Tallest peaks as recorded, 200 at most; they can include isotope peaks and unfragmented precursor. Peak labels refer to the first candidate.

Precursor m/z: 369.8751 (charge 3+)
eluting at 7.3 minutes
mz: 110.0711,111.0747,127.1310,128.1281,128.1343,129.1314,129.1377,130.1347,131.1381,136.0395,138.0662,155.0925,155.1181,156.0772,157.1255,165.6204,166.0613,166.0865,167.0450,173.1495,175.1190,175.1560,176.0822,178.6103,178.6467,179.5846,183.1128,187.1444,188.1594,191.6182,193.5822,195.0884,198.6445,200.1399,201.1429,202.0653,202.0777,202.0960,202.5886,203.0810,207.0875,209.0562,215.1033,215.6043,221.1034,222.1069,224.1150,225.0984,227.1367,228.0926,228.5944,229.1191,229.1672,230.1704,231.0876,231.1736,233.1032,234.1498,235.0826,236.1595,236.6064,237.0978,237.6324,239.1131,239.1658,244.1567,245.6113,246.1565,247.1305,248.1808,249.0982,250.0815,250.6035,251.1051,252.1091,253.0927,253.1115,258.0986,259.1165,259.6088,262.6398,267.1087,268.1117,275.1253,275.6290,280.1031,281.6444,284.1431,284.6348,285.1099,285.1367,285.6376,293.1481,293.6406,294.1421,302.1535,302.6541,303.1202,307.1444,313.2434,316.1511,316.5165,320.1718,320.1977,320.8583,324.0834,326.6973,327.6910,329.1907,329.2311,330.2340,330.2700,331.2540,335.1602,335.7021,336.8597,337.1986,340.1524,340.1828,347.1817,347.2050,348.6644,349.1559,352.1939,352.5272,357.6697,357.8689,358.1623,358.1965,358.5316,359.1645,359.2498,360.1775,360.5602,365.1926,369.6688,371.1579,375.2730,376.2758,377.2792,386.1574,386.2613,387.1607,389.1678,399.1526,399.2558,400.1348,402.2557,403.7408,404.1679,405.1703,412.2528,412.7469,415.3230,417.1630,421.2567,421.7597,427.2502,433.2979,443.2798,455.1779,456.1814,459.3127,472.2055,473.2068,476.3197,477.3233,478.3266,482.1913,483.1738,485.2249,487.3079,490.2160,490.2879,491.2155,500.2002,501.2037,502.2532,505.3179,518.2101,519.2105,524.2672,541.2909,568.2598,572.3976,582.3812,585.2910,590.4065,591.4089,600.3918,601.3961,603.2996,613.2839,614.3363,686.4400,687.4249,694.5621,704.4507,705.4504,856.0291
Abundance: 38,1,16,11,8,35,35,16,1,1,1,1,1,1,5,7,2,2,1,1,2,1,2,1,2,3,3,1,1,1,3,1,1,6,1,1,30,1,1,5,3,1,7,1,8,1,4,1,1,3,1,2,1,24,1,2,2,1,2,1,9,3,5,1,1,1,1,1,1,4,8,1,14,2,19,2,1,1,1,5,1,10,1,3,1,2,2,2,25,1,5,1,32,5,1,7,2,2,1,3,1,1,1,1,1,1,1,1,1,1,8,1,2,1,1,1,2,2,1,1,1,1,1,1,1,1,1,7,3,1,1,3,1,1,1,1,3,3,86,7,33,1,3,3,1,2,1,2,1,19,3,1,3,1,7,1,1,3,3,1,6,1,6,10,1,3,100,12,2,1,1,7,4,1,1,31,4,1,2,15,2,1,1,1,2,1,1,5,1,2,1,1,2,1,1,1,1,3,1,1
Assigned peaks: 110.0711 -> H immonium; 111.0747 -> H immonium isotope; 127.1310 -> reporter; 128.1281 -> reporter; 128.1343 -> reporter; 129.1314 -> reporter; 129.1377 -> reporter; 130.1347 -> reporter; 131.1381 -> reporter; 193.5822 -> b3-H2O++; 202.5886 -> b3++; 224.1150 -> internal-HN-CO; 230.1704 -> tag ion; 231.1736 -> tag ion isotope; 239.1131 -> a2; 239.1658 -> y2++; 247.1305 -> internal-HH-CO; 249.0982 -> b2-H2O; 250.6035 -> b4-H2O++; 251.1051 -> b4-H2O++ isotope; 252.1091 -> internal-HN; 253.1115 -> internal-HN isotope; 259.6088 -> b4++; 267.1087 -> b2; 268.1117 -> b2 isotope; 275.1253 -> internal-HH; 307.1444 -> b5-H2O++; 316.1511 -> b5++; 357.6697 -> b6-H2O++; 358.1623 -> b6-NH3++; 359.2498 -> y1-NH3; 365.1926 -> internal-HNI; 376.2758 -> y1; 377.2792 -> y1 isotope; 386.1574 -> b3-H2O; 387.1607 -> b3-H2O isotope; 389.1678 -> internal-HHN; 404.1679 -> b3; 405.1703 -> b3 isotope; 412.2528 -> y5-H2O++; 412.7469 -> y5-NH3++; 421.2567 -> y5++; 421.7597 -> y5++ isotope; 459.3127 -> y2-H2O; 477.3233 -> y2; 478.3266 -> y2 isotope; 490.2160 -> a4; 491.2155 -> a4 isotope; 500.2002 -> b4-H2O; 501.2037 -> b4-H2O isotope; 502.2532 -> internal-HHNI; 518.2101 -> b4; 519.2105 -> b4 isotope; 572.3976 -> y3-H2O; 590.4065 -> y3; 591.4089 -> y3 isotope; 613.2839 -> b5-H2O; 686.4400 -> y4-H2O; 687.4249 -> y4-NH3; 704.4507 -> y4; 705.4504 -> y4 isotope
Proposed peptides:
  EHHNITK(tmt) - 95%
Mass error: -0.1 ppm; Explained intensity: 64%; Bond coverage: 5 of 6; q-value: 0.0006; Protein: Fe-S cluster assembly protein SufD (sufD, A0A411DU65); Location: 66-72; Observed mass: 1106.603 Da; Order not shown by the fragments: E1-H2

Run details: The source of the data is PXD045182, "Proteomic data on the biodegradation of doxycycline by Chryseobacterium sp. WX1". Species: Chryseobacterium sp. P567. Recorded for this sample: strain: WX1; material: cells; time: 24 h; medium: doxycycline degradation medium. Digestion: trypsin. Recorded with HCD fragmentation (instrument: Orbitrap Exploris 480).